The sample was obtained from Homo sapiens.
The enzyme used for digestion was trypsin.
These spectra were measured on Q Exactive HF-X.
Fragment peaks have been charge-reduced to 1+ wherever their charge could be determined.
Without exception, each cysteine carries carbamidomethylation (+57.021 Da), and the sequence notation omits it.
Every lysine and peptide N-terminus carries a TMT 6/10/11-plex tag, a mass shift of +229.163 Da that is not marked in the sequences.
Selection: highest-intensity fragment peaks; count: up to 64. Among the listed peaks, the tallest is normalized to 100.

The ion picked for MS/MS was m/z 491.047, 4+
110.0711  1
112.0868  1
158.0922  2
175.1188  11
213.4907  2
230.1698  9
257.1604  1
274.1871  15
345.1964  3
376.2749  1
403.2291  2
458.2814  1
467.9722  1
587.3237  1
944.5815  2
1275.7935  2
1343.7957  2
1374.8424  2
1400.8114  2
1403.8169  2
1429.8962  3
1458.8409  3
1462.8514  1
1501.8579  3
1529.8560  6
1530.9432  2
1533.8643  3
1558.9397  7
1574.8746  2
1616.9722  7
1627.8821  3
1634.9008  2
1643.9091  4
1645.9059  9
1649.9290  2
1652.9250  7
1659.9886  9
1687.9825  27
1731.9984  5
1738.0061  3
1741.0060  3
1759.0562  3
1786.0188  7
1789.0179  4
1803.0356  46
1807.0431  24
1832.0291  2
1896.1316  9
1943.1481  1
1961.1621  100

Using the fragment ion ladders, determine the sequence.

Converting the precursor at m/z 491.047 (4+) to neutral mass gives 1960.159 Da.

The y series is read from the C-terminus and starts from water plus a proton (19.018):
y1 175.1188: +156.1010 = R
y2 274.1871: +99.0683 = V
y3 403.2291: +129.0420 = E
y? 1374.8424: +971.6133 = an unread stretch
y? 1616.9722: +242.1298 = possibly E + L/I (order not shown)
Remaining mass between the last y ion and MH+: 344.19 = D with the terminal +229.16

Reading from the N-terminal end, the b series starts at a proton (1.007):
b1 345.1964: +344.1891 = D with the terminal +229.16
b2 458.2814: +113.0850 = L/I
b3 587.3237: +129.0423 = E
b4 944.5815: +357.2578 = K(+229.16)
b6 1429.8962: +485.3147 = possibly K(+229.16) + Q (order not shown)
b7 1558.9397: +129.0435 = E
b8 1687.9825: +129.0428 = E
What remains between the final b ion and the whole peptide (MH+, less water)? 255.17 = possibly R + V (order not shown)

Result: DLEK[485.3147]EEVR, incomplete where a mass is shown. Leu and Ile weigh the same, so both are written L.

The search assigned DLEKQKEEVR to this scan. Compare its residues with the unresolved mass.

QK(+229.16) accounts for the 485.3147 gap (calc. 485.316).
Its calculated mass is 1960.156 Da, and the precursor gives 1960.159.

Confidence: firm
Peaks accounted for: 175.1188 y1; 274.1871 y2; 403.2291 y3; 1374.8424 y7; 1616.9722 y9; 345.1964 b1; 458.2814 b2; 587.3237 b3; 944.5815 b4; 1429.8962 b6; 1558.9397 b7; 1687.9825 b8; 158.0922 y1-NH3; 257.1604 y2-NH3; 1530.9432 a7; 1659.9886 a8; 1961.1621 precursor; 112.0868 immonium R-NH3; 230.1698 whole tag